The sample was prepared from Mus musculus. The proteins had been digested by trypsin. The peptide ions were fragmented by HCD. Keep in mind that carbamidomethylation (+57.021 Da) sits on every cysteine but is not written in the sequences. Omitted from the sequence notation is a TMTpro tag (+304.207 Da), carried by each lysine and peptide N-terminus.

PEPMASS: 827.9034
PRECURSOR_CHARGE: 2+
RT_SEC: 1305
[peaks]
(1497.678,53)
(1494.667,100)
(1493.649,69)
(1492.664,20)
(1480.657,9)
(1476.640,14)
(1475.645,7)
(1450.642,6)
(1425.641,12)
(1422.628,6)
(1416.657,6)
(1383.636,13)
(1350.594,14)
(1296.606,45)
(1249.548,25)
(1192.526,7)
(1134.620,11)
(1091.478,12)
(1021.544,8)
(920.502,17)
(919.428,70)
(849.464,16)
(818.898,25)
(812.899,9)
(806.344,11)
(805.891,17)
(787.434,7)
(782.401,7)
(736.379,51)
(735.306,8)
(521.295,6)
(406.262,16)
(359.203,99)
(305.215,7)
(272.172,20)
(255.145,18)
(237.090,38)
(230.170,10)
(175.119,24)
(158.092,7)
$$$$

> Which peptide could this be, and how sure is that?
TGTGDIATCDSPR
Probability correct: 99%

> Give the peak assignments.
158.092: y1-NH3, 175.119: y1, 255.145: y2-NH3, 272.172: y2, 305.215: whole tag, 359.203: y3, 406.262: b1, 735.306: y6, 736.379: b5, 806.344: y7, 818.898: prec-H2O^2, 849.464: b6, 919.428: y8, 920.502: b7, 1021.544: b8, 1091.478: y10, 1192.526: y11, 1249.548: y12, 1296.606: b10, 1383.636: b11

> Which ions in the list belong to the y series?
y1, y2, y3, y6, y7, y8, y10, y11 and y12.

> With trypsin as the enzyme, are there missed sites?
Missed sites: 0.